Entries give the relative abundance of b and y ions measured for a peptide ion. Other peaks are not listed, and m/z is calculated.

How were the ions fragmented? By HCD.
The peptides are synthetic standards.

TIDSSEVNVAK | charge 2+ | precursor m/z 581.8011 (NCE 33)
Masse 147.113 Int. 11 (y1)
Masse 215.139 Int. 22 (b2)
Masse 218.150 Int. 9 (y2)
Masse 317.218 Int. 7 (y3)
Masse 330.166 Int. 7 (b3)
Masse 431.261 Int. 16 (y4)
Masse 530.330 Int. 10 (y5)
Masse 633.273 Int. 2 (b6)
Masse 659.372 Int. 7 (y6)
Masse 746.404 Int. 12 (y7)
Masse 833.436 Int. 23 (y8)
Masse 948.463 Int. 100 (y9)
Masse 1061.547 Int. 3 (y10)

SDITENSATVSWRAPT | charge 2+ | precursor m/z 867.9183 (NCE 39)
Masse 120.066 Int. 3 (y1)
Masse 203.066 Int. 46 (b2)
Masse 217.118 Int. 71 (y2)
Masse 288.155 Int. 30 (y3)
Masse 316.150 Int. 25 (b3)
Masse 417.198 Int. 25 (b4)
Masse 444.257 Int. 46 (y4)
Masse 546.241 Int. 5 (b5)
Masse 595.302 Int. 3 (y11^2)
Masse 630.336 Int. 50 (y5)
Masse 660.284 Int. 2 (b6)
Masse 717.368 Int. 100 (y6)
Masse 747.316 Int. 2 (b7)
Masse 816.436 Int. 42 (y7)
Masse 917.484 Int. 54 (y8)
Masse 988.521 Int. 40 (y9)
Masse 1075.553 Int. 37 (y10)
Masse 1189.596 Int. 42 (y11)
Masse 1318.639 Int. 22 (y12)
Masse 1419.686 Int. 19 (y13)
Masse 1447.681 Int. 4 (b13)

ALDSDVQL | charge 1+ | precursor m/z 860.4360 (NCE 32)
Masse 185.128 Int. 50 (b2)
Masse 260.160 Int. 34 (y2)
Masse 300.155 Int. 54 (b3)
Masse 359.229 Int. 7 (y3)
Masse 387.187 Int. 19 (b4)
Masse 502.214 Int. 100 (b5)
Masse 601.283 Int. 42 (b6)
Masse 729.341 Int. 11 (b7)

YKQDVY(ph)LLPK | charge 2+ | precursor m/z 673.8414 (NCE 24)
Masse 147.113 Int. 6 (y1)
Masse 244.166 Int. 100 (y2)
Masse 292.166 Int. 57 (b2)
Masse 357.250 Int. 8 (y3)
Masse 420.224 Int. 19 (b3)
Masse 470.334 Int. 4 (y4)
Masse 528.262 Int. 7 (y8^2)
Masse 535.251 Int. 9 (b4)
Masse 552.262 Int. 1 (b8^2)
Masse 592.310 Int. 33 (y9^2)
Masse 600.789 Int. 2 (b9^2)
Masse 634.320 Int. 9 (b5)
Masse 713.363 Int. 15 (y5)
Masse 812.432 Int. 10 (y6)
Masse 877.349 Int. 2 (b6)
Masse 927.459 Int. 38 (y7)
Masse 990.433 Int. 12 (b7)
Masse 1055.517 Int. 36 (y8)
Masse 1103.517 Int. 82 (b8)